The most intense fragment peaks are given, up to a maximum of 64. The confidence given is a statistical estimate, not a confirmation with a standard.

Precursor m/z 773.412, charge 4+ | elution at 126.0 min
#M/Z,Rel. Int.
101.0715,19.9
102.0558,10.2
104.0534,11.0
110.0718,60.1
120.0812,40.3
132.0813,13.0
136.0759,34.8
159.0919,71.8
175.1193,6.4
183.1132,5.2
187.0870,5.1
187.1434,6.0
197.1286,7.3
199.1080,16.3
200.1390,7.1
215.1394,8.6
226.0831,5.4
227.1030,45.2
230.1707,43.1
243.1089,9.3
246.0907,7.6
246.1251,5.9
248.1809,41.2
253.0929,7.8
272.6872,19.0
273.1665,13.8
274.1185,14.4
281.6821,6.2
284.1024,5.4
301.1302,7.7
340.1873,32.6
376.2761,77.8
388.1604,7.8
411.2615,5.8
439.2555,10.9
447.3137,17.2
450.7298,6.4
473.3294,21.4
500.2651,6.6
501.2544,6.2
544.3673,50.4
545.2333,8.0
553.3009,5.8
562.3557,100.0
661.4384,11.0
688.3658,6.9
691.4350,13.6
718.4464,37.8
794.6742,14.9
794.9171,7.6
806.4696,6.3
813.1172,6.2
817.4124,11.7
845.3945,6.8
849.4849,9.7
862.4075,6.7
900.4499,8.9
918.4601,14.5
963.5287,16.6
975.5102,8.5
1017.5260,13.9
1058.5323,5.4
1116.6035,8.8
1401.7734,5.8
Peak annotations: 376.2761 -> y1 +K(tmt) | 562.3557 -> y2 +W | 281.6821 -> y2^2+ | 718.4464 -> y4 +GV | 849.4849 -> y5 +M | 963.5287 -> y6 +N | 1401.7734 -> y10 | 545.2333 -> b5 | 862.4075 -> b8 +FGI | 273.1665 -> y2-NH3^2+ | 1058.5323 -> b10-H2O | 340.1873 -> internal IPE | 388.1604 -> internal SWN | 439.2555 -> internal PELV | 553.3009 -> internal PELVN | 101.0715 -> immonium Q | 102.0558 -> immonium E | 104.0534 -> immonium M | 120.0812 -> immonium F | 159.0919 -> immonium W | 230.1707 -> whole tag
Sequences that fit:
1) SSQNQFGILTLSWNIPELVNMGVWK(tmt) [90%]
Molecular formula: C139[13C]4H221N34[15N]O39S | Calculated monoisotopic mass: 3089.6211 Da | Protein match: Complement C3 (C3, Q2UVX4) | Residues: 180-204 | Species: Bos taurus | Residues the ladder does not order: S1-Q5, F6-I8, L9-I15, P16-V19, G22-V23

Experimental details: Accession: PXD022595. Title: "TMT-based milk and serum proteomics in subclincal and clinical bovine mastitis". Organism: Bos taurus. Proteins were subjected to digestion with trypsin. Spectrometer: Q Exactive.